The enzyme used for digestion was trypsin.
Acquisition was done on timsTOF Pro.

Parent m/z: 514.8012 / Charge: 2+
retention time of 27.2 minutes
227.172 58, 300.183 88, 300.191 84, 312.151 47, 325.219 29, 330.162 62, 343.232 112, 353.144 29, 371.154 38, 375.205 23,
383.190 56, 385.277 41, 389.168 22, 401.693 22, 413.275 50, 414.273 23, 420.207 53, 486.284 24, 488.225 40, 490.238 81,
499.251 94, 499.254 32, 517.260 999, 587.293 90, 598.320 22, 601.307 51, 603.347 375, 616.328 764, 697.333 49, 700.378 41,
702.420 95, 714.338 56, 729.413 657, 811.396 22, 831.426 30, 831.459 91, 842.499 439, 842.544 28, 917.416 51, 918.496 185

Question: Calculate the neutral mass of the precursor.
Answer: 1027.588 Da, which is the difference m/z − 1.00728 multiplied by 2.

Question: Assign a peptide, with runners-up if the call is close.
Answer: SVIIVPADSK (prob. 99%)

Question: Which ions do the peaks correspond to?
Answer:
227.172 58 none, 300.183 88 none, 300.191 84 b3, 312.151 47 none, 325.219 29 none, 330.162 62 none, 343.232 112 none, 353.144 29 none, 371.154 38 PADS internal, 375.205 23 none,
383.190 56 VPAD internal, 385.277 41 a4, 389.168 22 none, 401.693 22 none, 413.275 50 b4, 414.273 23 none, 420.207 53 y4, 486.284 24 none, 488.225 40 none, 490.238 81 none,
499.251 94 y5-H2O, 499.254 32 none, 517.260 999 y5, 587.293 90 none, 598.320 22 y6-H2O, 601.307 51 none, 603.347 375 none, 616.328 764 y6, 697.333 49 none, 700.378 41 none,
702.420 95 none, 714.338 56 none, 729.413 657 y7, 811.396 22 none, 831.426 30 none, 831.459 91 none, 842.499 439 y8, 842.544 28 none, 917.416 51 none, 918.496 185 none

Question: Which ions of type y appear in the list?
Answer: y4, y5, y6, y7 and y8.

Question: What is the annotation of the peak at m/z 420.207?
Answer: You are looking at y4 at m/z 420.207, which corresponds to the last 4 residues (ADSK), charge 1+.

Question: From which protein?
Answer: Phosphonates-binding protein (CCNA_00367, A0A0H3C4D8), residues 123 to 132.